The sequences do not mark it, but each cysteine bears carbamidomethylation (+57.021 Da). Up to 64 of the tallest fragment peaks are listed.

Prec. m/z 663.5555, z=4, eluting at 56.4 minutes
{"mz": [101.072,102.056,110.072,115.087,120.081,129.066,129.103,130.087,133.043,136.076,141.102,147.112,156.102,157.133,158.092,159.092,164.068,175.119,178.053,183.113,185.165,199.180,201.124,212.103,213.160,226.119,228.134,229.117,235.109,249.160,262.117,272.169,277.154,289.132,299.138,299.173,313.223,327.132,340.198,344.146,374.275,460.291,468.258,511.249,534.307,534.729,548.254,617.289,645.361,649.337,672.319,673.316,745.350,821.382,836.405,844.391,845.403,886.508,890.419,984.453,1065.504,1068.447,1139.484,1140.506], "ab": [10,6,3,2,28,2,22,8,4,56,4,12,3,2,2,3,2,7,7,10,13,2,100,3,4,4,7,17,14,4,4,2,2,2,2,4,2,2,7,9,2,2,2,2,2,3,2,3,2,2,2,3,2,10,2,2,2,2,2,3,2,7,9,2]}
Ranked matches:
  DLDFNPNKQYYLASCGDDCKVK with an M+1 precursor | 0.90
Calculated mass: 2649.1839 Da; Cleavages seen: 9 of 21
Peaks accounted for: 147.112 y1; 374.275 y3; 534.307 y4; 649.337 y5; 821.382 y7; 1068.447 y9; 534.729 y9^2; 1139.484 y10; 229.117 b2; 344.146 b3; 129.103 y1-H2O; 130.087 y1-NH3; 201.124 a2; 212.103 internal NP; 249.160 internal YL-CO; 262.117 internal FN; 277.154 internal YL; 289.132 internal CK; 299.138 internal YY-CO; 327.132 internal YY; 340.198 internal PNK; 468.258 internal PNKQ; 101.072 imm Q; 120.081 imm F; 133.043 imm C(cam); 136.076 imm Y

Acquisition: Organism(s): Homo sapiens. Experimental condition: material: colon tissue; method: LC-MS/MS, Q Exactive HF. The protease here was trypsin. Frag. method: HCD.